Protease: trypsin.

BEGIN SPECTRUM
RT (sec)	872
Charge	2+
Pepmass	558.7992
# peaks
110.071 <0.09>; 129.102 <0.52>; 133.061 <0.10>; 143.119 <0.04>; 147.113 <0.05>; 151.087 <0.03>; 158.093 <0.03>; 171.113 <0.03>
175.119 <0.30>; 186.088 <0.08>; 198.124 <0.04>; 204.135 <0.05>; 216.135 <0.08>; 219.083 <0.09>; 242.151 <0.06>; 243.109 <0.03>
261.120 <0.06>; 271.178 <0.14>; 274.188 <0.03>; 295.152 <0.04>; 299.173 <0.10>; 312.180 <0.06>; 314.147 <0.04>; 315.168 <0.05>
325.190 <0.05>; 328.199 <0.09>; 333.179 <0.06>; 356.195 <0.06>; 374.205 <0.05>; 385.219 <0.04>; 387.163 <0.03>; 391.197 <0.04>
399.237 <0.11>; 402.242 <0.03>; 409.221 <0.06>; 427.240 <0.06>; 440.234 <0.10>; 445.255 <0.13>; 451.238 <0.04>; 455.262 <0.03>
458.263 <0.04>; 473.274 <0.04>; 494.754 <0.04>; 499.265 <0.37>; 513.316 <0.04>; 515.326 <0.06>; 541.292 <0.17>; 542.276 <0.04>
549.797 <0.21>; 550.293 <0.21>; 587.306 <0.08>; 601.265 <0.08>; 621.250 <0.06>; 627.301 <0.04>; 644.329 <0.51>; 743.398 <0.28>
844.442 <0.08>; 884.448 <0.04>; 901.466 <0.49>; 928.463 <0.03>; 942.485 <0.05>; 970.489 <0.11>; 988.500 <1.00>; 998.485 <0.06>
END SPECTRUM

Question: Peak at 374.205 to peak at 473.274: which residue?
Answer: A gap of 99.069 fits valine (V), residue mass 99.068.

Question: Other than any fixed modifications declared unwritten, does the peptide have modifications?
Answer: No, none to report.

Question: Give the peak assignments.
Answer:
- 175.119: y1 +R
- 312.180: y2 +H
- 440.234: y3 +Q
- 587.306: y4 +F
- 644.329: y5 +G
- 743.398: y6 +V
- 844.442: y7 +T
- 901.466: y8 +G
- 451.238: y8²⁺
- 988.500: y9 +S
- 494.754: y9²⁺
- 216.135: b2 +KS
- 374.205: b4 +GT
- 473.274: b5 +V
- 942.485: b9
- 158.093: y1-NH3
- 295.152: y2-NH3
- 627.301: y5-NH3
- 884.448: y8-NH3
- 970.489: y9-H2O
- 198.124: b2-H2O
- 356.195: b4-H2O
- 455.262: b5-H2O
- 549.797: p-H2O²⁺
- 550.293: p-NH3²⁺
- 315.168: int. GTVG
- 110.071: immonium H

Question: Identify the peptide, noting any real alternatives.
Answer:
1. KSGTVGFQHR (prob. 99%)

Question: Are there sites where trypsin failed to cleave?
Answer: The count is 1, after K1.